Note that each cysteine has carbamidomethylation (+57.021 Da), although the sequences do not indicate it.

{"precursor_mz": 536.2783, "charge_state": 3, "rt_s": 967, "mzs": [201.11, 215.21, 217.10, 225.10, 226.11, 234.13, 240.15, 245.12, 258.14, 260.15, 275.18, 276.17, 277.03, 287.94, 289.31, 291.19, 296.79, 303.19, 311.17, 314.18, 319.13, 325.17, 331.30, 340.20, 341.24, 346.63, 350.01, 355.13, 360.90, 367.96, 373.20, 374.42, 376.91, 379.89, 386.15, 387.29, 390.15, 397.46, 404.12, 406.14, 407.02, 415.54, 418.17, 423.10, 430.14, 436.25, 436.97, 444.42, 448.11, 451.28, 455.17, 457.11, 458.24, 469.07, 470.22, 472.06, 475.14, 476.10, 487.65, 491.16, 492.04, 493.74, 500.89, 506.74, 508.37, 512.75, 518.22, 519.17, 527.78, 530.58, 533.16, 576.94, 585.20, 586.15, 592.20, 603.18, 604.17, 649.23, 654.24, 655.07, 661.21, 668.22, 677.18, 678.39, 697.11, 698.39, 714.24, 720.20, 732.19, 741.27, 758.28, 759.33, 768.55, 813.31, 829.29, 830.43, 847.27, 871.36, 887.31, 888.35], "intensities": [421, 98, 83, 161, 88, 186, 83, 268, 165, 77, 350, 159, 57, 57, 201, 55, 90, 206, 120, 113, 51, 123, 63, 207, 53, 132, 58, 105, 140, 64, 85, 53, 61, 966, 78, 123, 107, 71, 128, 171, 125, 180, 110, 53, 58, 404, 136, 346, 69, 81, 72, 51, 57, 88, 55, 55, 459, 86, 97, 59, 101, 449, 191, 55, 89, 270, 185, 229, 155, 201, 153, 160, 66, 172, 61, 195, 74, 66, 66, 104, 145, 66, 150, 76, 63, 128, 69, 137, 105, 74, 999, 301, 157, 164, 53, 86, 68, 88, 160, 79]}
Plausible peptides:
* AGT(-18.01)SGVHGAPLGKEESK 80%
* anything else 20%
Neutral mass: 1605.813 Da
Peak identities: 234.13: y2 | 296.79: b7++ or y8+++ | 325.17: b8++ | 360.90: b9++ | 444.42: y8++ | 455.17: b6 | 492.04: y4 | 493.74: y15+++ | 508.37: y10++ | 530.58: prec-H2O+++ | 576.94: y11++ | 592.20: b7 | 649.23: b8 | 655.07: y13++ | 677.18: y6 | 698.39: y14++ | 720.20: b9 | 768.55: y16++

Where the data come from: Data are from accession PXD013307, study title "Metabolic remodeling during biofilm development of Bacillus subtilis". The sample derives from Bacillus subtilis subsp. subtilis NCIB 3610 = ATCC 6051 = DSM 10. Recorded for this sample: strain: NCIB 3610; material: pellicle biofilm cells; time: 32 h. The digesting enzyme was trypsin. The technique used to fragment the peptides was HCD. Fragment masses are of low resolution, good to about 0.5 m/z.